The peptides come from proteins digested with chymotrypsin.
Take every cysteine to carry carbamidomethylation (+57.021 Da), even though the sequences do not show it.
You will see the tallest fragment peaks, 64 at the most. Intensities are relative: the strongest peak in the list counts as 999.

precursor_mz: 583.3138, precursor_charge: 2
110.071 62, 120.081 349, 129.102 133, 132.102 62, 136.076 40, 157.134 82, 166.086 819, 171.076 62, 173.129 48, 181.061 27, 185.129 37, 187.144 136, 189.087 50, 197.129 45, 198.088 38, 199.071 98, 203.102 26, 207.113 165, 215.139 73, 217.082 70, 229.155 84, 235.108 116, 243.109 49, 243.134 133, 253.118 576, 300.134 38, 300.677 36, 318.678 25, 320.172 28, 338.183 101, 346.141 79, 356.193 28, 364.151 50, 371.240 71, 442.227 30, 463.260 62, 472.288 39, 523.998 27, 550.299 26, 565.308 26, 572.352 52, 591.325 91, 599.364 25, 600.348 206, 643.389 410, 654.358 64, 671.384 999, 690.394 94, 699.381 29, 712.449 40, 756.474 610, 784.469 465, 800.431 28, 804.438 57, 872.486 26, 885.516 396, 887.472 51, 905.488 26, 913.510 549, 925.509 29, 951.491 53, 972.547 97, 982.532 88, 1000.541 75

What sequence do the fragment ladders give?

Precursor neutral mass is 1164.613 Da (m/z 583.3138, charge state 2+).

Stepping through the y ions from the C-terminus, beginning from water plus a proton (19.018):
y1 166.086: +147.068 = F
y2 253.118: +87.032 = S
y ion 951.491: +698.373 = a gap, left open
MH+ exceeds the last y ion by 214.13, corresponding to maybe L/I + T; order not shown

b series, N-terminal residue first, counted from a proton (1.007):
b2 215.139: +214.132 = maybe L/I + T; order not shown
b3 371.240: +156.101 = R
b4 472.288: +101.048 = T
b5 600.348: +128.060 = Q
b6 671.384: +71.036 = A
b7 784.469: +113.085 = L/I
b8 913.510: +129.041 = E
b9 1000.541: +87.031 = S
Delta mass, final b ion to full peptide (MH+ minus water): 147.07 = F

What the steps support is [214.132 Da]RTQALESF; they leave the rest open. Read L as L or I.

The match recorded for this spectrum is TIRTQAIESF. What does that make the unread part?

Gap 214.132 -> TI (214.132)
The whole peptide comes to 1164.614 Da, against 1164.613 measured.

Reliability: near certain, 99%
Annotated peaks: imm(F) = 120.081; internal AI-CO = 157.134; y1+ = 166.086; internal AI = 185.129; a2+ = 187.144; internal ES-CO = 189.087; b2-H2O+ = 197.129; internal ES-H2O = 199.071; b2+ = 215.139; internal ES = 217.082; y2-H2O+ = 235.108; internal IE = 243.134; y2+ = 253.118; b5++ = 300.677; y3-H2O+ = 364.151; b3+ = 371.240; internal QAIE = 442.227; b4+ = 472.288; a5+ = 572.352; b5+ = 600.348; a6+ = 643.389; b6-NH3+ = 654.358; b6+ = 671.384; a7+ = 756.474; b7+ = 784.469; a8+ = 885.516; b8+ = 913.510; y8+ = 951.491; a9+ = 972.547; b9-H2O+ = 982.532; b9+ = 1000.541